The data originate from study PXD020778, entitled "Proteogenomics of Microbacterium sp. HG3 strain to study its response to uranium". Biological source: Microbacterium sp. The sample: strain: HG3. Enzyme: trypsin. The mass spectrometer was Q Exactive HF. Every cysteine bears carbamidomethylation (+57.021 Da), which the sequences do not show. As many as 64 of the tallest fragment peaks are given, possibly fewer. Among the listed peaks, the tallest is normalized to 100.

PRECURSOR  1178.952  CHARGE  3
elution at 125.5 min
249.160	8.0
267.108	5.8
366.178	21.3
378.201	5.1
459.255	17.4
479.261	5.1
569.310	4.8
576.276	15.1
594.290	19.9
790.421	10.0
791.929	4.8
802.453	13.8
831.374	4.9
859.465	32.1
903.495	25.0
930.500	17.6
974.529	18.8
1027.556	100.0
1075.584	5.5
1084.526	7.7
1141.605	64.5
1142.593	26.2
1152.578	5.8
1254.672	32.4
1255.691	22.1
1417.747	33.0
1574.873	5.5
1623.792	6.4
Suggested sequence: EHVIDPVLATTGLDLDDVTLYINPAGPFVTGGPK
Match confidence: 99%
Competing matches: none close
Backbone bonds with an ion: 16 of 33
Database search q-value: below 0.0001
Neutral mass: 3533.834 Da
Residues the ladder does not order: E1-H2, P6-V7, T11-L20, P27-V29, T30-K34
Explained peaks: 267.108 b2+; 366.178 b3+; 378.201 internal TLY; 459.255 y5+; 479.261 b4+; 569.310 internal PAGPFV; 576.276 b5-H2O+; 594.290 b5+; 790.421 b7+; 802.453 y8+; 859.465 y9+; 903.495 b8+; 930.500 y10+; 974.529 b9+; 1027.556 y11+; 1075.584 b10+; 1141.605 y12+; 1142.593 y22-H2O++; 1254.672 y13+; 1417.747 y14+